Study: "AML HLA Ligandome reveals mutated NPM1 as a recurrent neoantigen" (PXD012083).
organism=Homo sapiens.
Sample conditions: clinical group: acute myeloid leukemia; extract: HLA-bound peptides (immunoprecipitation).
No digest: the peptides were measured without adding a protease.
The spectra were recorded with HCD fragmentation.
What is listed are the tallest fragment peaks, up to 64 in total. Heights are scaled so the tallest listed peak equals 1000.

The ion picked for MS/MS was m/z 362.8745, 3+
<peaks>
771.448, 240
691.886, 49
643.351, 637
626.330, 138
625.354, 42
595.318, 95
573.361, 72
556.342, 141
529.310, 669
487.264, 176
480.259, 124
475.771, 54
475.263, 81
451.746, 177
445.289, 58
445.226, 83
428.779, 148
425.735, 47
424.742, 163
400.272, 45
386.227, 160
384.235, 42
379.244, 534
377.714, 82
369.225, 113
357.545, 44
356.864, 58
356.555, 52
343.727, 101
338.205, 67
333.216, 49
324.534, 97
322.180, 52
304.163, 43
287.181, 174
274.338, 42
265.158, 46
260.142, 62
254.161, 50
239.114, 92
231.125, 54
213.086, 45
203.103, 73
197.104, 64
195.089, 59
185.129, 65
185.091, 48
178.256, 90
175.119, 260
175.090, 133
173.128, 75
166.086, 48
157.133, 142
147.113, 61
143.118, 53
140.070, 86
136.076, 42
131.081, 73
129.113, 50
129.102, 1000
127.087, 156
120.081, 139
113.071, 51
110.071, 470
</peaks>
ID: IAMKNPKER - 99%
PTMs: none
Calculated monoisotopic mass: 1085.6015 Da
Share of listed intensity explained: 35%
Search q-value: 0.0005
Stretches of unproven order: P6-K7
Annotated peaks: 129.113 -> imm. R | 157.133 -> a2 | 175.119 -> y1 | 185.129 -> b2 | 265.158 -> y4(2+) | 304.163 -> y2 | 322.180 -> y5(2+) | 377.714 -> y6-NH3(2+) | 386.227 -> y6(2+) | 445.226 -> int(AMKN) | 451.746 -> y7(2+) | 487.264 -> y8(2+) | 529.310 -> y4 | 626.330 -> y5-NH3 | 643.351 -> y5 | 771.448 -> y6